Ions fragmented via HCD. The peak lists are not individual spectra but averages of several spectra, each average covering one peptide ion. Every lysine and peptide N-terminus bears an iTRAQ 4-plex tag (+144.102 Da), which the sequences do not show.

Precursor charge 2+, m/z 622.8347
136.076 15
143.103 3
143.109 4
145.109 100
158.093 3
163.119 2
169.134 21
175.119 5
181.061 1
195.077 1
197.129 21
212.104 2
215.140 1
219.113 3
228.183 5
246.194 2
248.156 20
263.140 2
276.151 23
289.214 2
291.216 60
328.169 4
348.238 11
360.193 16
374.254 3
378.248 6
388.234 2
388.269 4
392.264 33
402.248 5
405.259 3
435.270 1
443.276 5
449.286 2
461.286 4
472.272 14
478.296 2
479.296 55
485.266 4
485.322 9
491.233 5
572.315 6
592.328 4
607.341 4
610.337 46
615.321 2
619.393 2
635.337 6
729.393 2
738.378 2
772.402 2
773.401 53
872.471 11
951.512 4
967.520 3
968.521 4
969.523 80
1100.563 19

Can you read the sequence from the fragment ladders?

The precursor at m/z 622.8347 with charge 2+ has a neutral mass of 1243.655 Da.

In the y series, reading runs from the C-terminus and begins at water plus a proton (19.018):
y1 291.216: +272.198 = K(+144.10)
y2 392.264: +101.048 = T
y3 479.296: +87.032 = S
y4 610.337: +131.041 = M
y5 773.401: +163.064 = Y
y6 872.471: +99.070 = V
y7 969.523: +97.052 = P
Gap between the last y ion and the whole peptide (MH+): 275.14 = M with the terminal +144.10

b series (read from the N-terminus; start 1.007, a proton):
b1 276.151: +275.144 = M with the terminal +144.10
b3 472.272: +196.121 = possibly P + V
b4 635.337: +163.065 = Y

Peptide matched to the spectrum: MPVYMSTK, computed mass 1243.655 Da.

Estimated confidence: very high, 99%
Annotation:
* 136.076 = Y immonium
* 145.109 = cleaved tag
* 169.134 = internal PV-CO
* 197.129 = internal PV
* 248.156 = a1
* 263.140 = internal VY
* 276.151 = b1
* 291.216 = y1
* 360.193 = internal PVY
* 374.254 = y2-H2O
* 392.264 = y2
* 461.286 = y3-H2O
* 472.272 = b3
* 479.296 = y3
* 485.266 = y7++
* 491.233 = internal PVYM
* 592.328 = y4-H2O
* 607.341 = a4
* 610.337 = y4
* 635.337 = b4
* 773.401 = y5
* 872.471 = y6
* 951.512 = y7-H2O
* 969.523 = y7